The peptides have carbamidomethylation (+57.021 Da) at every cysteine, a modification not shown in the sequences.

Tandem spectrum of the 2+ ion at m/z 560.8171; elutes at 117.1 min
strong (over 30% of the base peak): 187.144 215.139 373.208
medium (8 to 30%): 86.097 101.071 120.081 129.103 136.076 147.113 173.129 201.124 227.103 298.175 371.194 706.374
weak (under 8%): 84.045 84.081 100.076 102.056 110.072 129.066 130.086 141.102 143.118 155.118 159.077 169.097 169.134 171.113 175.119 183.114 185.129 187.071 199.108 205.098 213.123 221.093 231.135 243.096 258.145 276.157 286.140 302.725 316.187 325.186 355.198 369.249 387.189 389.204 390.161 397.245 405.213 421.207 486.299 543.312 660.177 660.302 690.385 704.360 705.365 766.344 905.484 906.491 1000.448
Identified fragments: -
Best match: none found
Precursor neutral mass: 1119.620 Da

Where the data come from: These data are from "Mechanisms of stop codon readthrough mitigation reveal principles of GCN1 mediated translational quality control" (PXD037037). Species in the dataset: Caenorhabditis elegans and Homo sapiens. The sample was digested using trypsin. Which instrument and fragmentation? Q Exactive HF and HCD.